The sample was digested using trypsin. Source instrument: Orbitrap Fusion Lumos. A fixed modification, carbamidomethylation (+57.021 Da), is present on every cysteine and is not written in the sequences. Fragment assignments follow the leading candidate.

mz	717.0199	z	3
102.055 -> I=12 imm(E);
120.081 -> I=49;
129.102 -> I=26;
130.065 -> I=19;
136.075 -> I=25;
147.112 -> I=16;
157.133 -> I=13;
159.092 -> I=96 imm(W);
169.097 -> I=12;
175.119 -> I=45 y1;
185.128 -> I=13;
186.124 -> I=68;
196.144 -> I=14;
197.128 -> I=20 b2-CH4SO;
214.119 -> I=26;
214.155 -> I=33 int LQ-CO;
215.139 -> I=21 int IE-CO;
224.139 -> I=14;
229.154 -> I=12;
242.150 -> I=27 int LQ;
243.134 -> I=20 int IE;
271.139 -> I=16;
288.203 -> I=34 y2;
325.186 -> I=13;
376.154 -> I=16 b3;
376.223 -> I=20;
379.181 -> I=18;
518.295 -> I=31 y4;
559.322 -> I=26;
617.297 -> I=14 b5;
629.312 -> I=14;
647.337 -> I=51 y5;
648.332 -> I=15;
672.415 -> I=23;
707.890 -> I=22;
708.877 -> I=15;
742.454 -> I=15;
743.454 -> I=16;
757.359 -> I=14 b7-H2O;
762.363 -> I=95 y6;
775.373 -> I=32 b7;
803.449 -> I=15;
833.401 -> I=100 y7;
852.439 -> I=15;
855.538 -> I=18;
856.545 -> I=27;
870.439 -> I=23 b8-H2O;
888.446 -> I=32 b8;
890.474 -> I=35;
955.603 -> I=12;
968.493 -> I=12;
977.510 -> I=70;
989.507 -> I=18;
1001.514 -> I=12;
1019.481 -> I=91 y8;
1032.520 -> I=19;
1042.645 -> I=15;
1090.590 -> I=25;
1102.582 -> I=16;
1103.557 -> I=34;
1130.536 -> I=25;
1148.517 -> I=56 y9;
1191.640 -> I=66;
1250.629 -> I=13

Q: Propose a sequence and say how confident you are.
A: LM[+15.9949]DLQTGLIEWADETEIR, probability 99%